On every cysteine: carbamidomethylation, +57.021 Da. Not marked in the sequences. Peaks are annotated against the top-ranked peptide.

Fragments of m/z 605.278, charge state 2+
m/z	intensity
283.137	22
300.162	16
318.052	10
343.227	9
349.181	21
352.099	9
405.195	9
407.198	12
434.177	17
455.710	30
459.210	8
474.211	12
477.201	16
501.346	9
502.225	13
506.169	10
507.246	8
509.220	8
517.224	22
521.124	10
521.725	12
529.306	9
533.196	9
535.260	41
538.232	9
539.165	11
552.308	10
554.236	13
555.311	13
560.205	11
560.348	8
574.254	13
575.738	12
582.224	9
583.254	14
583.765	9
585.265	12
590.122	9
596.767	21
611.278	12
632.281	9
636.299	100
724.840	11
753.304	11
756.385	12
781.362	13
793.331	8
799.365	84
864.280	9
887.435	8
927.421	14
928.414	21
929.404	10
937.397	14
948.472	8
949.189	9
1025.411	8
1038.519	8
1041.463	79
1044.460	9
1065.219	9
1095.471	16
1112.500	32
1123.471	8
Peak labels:
ion	m/z
y_3	349.181
y_4	535.260
y_5	636.299
y_6	799.365
y_7	927.421
y_8	1041.463
y_9	1112.500
b_3	283.137
b_5	574.254
y_9-NH3	1095.471
precursor-NH3^2	596.767
internal-ANQY	477.201
Suggested sequence: PANQYTWSSR
ID confidence: 99%
Mods: none | Elemental formula: C53H76N16O17 | Theoretical neutral mass: 1208.5574 Da | Stretches of unproven order: S8-R10

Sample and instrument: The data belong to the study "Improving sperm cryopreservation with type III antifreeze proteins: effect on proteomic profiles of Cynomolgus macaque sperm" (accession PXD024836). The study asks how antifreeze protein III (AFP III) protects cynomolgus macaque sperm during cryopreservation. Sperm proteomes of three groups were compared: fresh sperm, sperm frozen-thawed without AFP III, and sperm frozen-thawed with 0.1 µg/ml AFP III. Conditions of this sample: organism: Macaca fascicularis; material: sperm. Enzymatic digestion was performed using trypsin. What were the spectra measured on? timsTOF Pro.